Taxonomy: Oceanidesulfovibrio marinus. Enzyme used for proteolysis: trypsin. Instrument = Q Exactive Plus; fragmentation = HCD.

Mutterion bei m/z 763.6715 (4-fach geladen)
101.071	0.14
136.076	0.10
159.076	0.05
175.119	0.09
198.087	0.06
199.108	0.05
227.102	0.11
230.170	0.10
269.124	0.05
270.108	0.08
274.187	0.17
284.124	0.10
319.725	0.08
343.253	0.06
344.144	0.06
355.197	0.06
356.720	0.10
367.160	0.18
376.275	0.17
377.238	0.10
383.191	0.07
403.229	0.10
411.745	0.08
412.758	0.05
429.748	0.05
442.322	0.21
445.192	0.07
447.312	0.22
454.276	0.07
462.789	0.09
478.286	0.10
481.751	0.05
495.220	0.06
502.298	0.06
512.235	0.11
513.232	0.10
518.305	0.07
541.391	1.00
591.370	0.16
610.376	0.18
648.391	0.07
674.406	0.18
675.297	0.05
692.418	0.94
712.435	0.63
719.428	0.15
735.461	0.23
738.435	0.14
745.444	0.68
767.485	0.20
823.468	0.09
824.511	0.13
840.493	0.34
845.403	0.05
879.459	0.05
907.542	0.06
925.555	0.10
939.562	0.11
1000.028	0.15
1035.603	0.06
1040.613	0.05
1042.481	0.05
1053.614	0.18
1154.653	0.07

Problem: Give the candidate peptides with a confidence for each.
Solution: [+229.1629]-LVVPEGTQPDGLEYGLNTVQPLVEVR
Confidence in the match: 99%

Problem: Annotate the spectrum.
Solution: imm Q (101.071), imm Y (136.076), int. GT (159.076), y1+ (175.119), int. PE-CO (199.108), int. PE (227.102), cleaved tag (230.170), int. PDG (270.108), y2+ (274.187), int. PEG (284.124), b1+ (343.253), y6++ (356.720), int. VPEG (383.191), y3+ (403.229), y7-H2O++ (411.745), b2+ (442.322), y4+ (502.298), int. PDGLE (512.235), int. PEGTQ (513.232), b3+ (541.391), int. PDGLEY (675.297), y6+ (712.435), b5+ (767.485), y7-NH3+ (823.468), b6+ (824.511), y7+ (840.493), b7-H2O+ (907.542), b7+ (925.555), y8+ (939.562), y18++ (1000.028), b8-H2O+ (1035.603), y9+ (1040.613), b8+ (1053.614), y10+ (1154.653)

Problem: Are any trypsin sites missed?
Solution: It has none.

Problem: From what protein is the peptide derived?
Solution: Bacteriocin (DQK91_03030, A0A6P1ZMJ8), residues 55 to 80.

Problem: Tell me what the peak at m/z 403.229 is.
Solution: The identity of the m/z 403.229 peak is y3+: the last 3 residues (EVR), charge 1+.

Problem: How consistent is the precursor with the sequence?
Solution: Calc. m/z 763.6696, error +2.5 ppm.